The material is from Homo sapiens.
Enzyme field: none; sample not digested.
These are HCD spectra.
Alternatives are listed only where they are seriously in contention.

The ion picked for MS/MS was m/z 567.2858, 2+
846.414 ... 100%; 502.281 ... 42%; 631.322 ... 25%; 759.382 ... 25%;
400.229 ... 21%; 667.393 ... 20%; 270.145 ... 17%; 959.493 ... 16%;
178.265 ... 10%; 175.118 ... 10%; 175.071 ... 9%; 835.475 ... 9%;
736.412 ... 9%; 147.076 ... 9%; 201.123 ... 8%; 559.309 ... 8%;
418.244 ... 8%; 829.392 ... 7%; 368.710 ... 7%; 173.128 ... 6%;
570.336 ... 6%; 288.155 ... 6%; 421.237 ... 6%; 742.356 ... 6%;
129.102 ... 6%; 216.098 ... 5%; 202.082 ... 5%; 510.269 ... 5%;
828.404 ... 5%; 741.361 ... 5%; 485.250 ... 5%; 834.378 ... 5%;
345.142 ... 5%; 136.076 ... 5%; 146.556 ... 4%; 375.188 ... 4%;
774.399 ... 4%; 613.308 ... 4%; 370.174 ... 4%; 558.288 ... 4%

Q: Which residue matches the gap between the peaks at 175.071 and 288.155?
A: The distance between the peaks is 113.084, which fits the residue mass of leucine or isoleucine (L/I), 113.084.

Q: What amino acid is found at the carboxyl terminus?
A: Arginine, written R.

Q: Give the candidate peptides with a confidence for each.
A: SSISQEPVMR
Chance of being right: 0.99
Close rivals: none

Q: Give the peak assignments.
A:
175.118 y1
502.281 y4
631.322 y5
759.382 y6
846.414 y7
959.493 y8
175.071 b2
288.155 b3
375.188 b4
828.404 b8
485.250 y4-NH3
613.308 y5-H2O
741.361 y6-H2O
742.356 y6-NH3
829.392 y7-NH3
270.145 b3-H2O
147.076 a2
173.128 internal SI-CO
201.123 internal SI
216.098 internal SQ
345.142 internal SQE

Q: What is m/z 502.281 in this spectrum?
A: It is y4 at m/z 502.281: the last 4 residues (PVMR), charge 1+.

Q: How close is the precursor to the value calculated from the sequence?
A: Referenced to the computed m/z of 567.2846, the error is +2.1 ppm.

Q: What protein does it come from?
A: Dynein axonemal assembly factor 9 (DNAAF9, Q5TEA3), residues 715 to 724.